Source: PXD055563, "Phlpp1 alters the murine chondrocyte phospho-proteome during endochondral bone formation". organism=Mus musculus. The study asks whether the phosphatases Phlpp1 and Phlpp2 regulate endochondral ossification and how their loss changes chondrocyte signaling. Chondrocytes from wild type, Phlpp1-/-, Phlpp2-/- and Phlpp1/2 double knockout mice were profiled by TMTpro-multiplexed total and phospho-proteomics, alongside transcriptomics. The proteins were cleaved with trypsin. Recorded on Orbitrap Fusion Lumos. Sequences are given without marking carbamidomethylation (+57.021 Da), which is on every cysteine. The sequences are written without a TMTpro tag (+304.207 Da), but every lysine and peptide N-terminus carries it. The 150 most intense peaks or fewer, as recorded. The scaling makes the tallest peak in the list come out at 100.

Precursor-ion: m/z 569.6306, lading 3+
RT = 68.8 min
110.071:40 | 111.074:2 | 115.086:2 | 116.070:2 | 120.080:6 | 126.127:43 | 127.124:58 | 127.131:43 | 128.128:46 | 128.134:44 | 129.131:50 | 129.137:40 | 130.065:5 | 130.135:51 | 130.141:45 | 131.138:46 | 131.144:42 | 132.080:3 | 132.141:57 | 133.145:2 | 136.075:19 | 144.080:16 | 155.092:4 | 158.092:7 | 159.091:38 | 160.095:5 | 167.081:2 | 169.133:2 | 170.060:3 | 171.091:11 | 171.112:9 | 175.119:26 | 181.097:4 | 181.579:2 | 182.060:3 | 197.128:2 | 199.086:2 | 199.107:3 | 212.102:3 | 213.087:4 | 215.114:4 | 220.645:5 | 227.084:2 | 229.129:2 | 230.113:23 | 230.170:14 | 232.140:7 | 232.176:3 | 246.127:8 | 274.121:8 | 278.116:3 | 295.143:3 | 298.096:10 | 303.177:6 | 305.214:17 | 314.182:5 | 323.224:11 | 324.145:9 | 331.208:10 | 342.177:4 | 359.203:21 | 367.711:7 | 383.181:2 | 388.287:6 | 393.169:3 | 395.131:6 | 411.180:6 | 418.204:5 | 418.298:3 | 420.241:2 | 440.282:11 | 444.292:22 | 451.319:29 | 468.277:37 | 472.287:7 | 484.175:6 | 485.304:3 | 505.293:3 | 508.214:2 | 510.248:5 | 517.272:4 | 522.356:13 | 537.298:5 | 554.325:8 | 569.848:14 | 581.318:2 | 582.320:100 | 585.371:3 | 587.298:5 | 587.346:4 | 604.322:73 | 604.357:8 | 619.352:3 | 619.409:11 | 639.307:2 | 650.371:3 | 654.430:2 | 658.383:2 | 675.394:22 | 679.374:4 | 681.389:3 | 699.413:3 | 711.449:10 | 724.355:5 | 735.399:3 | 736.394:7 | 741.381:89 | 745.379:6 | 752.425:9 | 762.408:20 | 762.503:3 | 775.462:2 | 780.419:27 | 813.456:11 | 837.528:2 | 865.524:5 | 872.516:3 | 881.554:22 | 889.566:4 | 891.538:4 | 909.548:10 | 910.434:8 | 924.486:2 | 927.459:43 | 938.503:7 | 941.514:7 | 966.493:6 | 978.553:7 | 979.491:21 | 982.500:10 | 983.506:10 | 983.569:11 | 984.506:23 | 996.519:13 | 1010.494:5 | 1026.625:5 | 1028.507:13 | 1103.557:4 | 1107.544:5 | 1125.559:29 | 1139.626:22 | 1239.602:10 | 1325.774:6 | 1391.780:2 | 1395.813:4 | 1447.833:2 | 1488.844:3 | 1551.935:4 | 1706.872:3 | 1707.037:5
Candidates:
- YNPTWHCIVGR (prob. 99%)
Elemental formula: C71[13C]7H116N20[15N]2O19S
Bonds covered: 10 of 10
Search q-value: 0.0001
Precursor neutral mass: 1705.870 Da
Stretches of unproven order: none
Marked peaks: 582.320 b2, 741.381 y6, 604.322 y5, 127.124 tag reporter, 132.141 tag reporter, 130.135 tag reporter, 129.131 tag reporter, 128.128 tag reporter, 131.138 tag reporter, 130.141 tag reporter, 128.134 tag reporter, 927.459 y7, 126.127 tag reporter, 127.131 tag reporter, 131.144 tag reporter, 110.071 immonium H, 129.137 tag reporter, 159.091 immonium W, 468.277 b1, 1125.559 y9, 780.419 b4, 175.119 y1, 444.292 y4, 762.408 b4-H2O, 136.075 immonium Y, 305.214 cleaved tag, 1028.507 y8, 440.282 a1, 1239.602 y10, 331.208 y3, 298.096 internal HC, 324.145 internal WH, 171.112 internal PT-CO, 752.425 a4, 246.127 internal CI-CO, 274.121 internal CI, 910.434 y7-NH3, 554.325 a2, 158.092 y1-NH3, 938.503 a5, 232.140 y2, 966.493 b5, 411.180 internal HCI, 484.175 internal WHC, 587.298 y5-NH3, 1010.494 y8-H2O, 1107.544 y9-H2O, 724.355 y6-NH3, 510.248 internal HCIV, 314.182 y3-NH3, 160.095 immonium W 13C, 181.097 internal PT-H2O, 679.374 b3, 1103.557 b6, 215.114 y2-NH3, 1706.872 precursor, 212.102 internal NP, 199.107 internal PT, 111.074 immonium H 13C, 133.145 tag reporter